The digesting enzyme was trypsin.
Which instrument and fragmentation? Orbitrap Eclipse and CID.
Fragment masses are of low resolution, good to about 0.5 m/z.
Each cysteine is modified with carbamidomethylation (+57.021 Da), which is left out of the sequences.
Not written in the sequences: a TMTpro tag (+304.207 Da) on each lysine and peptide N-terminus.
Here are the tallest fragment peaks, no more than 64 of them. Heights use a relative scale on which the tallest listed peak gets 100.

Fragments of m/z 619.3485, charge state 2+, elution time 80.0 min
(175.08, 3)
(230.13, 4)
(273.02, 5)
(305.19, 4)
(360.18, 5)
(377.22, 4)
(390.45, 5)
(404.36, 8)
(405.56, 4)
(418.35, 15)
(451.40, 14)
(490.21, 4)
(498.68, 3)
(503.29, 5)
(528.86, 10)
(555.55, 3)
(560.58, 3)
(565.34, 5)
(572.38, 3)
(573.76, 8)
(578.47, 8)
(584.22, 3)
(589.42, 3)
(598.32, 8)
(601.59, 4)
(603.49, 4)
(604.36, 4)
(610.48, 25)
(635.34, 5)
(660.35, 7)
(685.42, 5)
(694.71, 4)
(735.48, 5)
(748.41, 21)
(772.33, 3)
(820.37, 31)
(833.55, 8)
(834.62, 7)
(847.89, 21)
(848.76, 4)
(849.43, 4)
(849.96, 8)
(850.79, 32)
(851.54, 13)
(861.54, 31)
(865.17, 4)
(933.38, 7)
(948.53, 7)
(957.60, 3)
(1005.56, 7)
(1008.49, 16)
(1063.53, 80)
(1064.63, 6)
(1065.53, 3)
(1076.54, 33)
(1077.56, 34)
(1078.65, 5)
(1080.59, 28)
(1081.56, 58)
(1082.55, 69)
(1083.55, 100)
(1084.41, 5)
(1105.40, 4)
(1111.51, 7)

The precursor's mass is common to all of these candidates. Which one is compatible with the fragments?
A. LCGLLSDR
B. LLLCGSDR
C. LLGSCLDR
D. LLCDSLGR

A
Tally of matched b and y ions: 13 for A, 7 for B, 5 for C and 4 for D.

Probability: 0.99
Annotation:
b(7)	1063.53
b(5)	861.54
y(7)	820.37
prec-H2O++	610.48
b(4)	748.41
b(1)	418.35
a(5)	833.55
b(2)	578.47
y(6)	660.35
b(6)	948.53
b(7) M+1	1064.63
b(3)	635.34
y(3)-NH3	360.18
a(1)	390.45
y(2)-NH3	273.02
y(3)	377.22
y(4)	490.21
y(5)	603.49
y(1)	175.08